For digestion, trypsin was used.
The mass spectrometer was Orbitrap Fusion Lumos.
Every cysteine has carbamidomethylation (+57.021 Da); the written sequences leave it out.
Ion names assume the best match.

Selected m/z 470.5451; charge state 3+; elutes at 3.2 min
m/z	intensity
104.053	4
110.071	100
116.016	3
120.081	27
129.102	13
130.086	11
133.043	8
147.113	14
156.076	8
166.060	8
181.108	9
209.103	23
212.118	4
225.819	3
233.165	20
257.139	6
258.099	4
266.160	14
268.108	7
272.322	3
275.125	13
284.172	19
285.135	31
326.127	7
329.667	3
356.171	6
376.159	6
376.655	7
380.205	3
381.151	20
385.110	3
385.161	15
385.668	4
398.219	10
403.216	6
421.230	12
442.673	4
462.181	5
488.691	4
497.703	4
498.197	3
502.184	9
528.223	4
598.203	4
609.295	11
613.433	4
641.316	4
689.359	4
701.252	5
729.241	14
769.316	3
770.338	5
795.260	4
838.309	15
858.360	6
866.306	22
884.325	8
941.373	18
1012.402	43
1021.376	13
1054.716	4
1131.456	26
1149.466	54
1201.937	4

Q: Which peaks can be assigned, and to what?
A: imm. M = 104.053, imm. H = 110.071, imm. F = 120.081, y1-H2O = 129.102, y1-NH3 = 130.086, imm. C(cam) = 133.043, y1 = 147.113, internal HA-CO = 181.108, internal HA = 209.103, a2 = 233.165, internal FH-CO = 257.139, y2-H2O = 266.160, internal HH = 275.125, y2 = 284.172, internal FH = 285.135, internal GMH = 326.127, internal FHA = 356.171, y6-NH3^2 = 376.655, b3-H2O = 380.205, internal HAGD = 381.151, y6^2 = 385.161, b3 = 398.219, y3 = 421.230, y7^2 = 442.673, y8-H2O^2 = 462.181, y9-H2O^2 = 497.703, y9-NH3^2 = 498.197, y5 = 609.295, b6 = 641.316, y6 = 769.316, b8 = 858.360, y8 = 941.373, y9 = 1012.402, y10-H2O = 1131.456, y10 = 1149.466

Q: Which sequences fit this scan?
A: {"IFHAGDCGMHHK": "firm, 99%"}

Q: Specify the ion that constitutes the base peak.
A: The peak at m/z 110.071 is imm. H: the immonium ion of histidine.